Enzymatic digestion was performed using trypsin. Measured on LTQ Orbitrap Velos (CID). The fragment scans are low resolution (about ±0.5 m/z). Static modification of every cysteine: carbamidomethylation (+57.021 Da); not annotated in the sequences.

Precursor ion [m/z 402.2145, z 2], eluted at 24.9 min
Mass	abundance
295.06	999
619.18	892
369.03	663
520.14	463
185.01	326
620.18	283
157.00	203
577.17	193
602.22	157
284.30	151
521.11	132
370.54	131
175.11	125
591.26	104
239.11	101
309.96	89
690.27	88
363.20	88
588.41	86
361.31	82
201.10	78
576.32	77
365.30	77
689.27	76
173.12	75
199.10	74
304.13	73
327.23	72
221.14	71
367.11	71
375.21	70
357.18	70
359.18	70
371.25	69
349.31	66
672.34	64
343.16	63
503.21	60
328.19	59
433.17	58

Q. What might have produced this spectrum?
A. LAVSEER
Estimated confidence: confident
Next best: nothing close

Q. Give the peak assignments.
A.
y1-H2O or a2 157.00
y1 175.11
b2 185.01
b3 284.30
y2 304.13
a4 343.16
b4 371.25
y3 433.17
y4-NH3 503.21
y4 520.14
y4 M+1 521.11
y5-NH3 602.22
y5 619.18
y5 M+1 620.18
y6-H2O 672.34
y6 690.27

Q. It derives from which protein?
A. Isoprenylcysteine carboxyl methyltransferase (PP_5389, Q88BZ4), residues 179 to 185.

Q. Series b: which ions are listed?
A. b2, b3 and b4.